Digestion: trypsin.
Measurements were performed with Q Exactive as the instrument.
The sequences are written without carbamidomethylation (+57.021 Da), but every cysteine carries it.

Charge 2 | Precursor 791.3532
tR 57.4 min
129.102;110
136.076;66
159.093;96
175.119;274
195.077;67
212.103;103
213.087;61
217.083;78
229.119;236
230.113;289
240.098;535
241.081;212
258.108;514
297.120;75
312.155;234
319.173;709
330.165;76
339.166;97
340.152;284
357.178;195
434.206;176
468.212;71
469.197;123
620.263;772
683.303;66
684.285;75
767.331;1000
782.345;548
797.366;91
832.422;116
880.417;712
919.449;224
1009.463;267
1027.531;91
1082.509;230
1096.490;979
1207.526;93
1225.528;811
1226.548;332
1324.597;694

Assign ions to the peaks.
y1	175.119
int. ES	217.083
int. EV	229.119
a2	230.113
b2-H2O	240.098
b2-NH3	241.081
b2	258.108
int. SEL-H2O	312.155
y3	319.173
int. SEL	330.165
b3-H2O	339.166
b3-NH3	340.152
b3	357.178
b4-H2O	468.212
b4-NH3	469.197
y6	620.263
b6-H2O	684.285
y7	767.331
p-H2O²⁺	782.345
b7-H2O	797.366
y8	880.417
y9	1009.463
y10	1096.490
y11-H2O	1207.526
y11	1225.528
y12	1324.597

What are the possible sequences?
QEVESELFGEDGSR (99%)

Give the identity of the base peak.
The ion at m/z 767.331 is y7, corresponding to the last 7 residues (FGEDGSR), charge 1+.

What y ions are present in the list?
y1, y3, y6, y7, y8, y9, y10, y11 and y12.

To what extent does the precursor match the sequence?
Theoretical m/z 791.3550; mass error -2.3 ppm.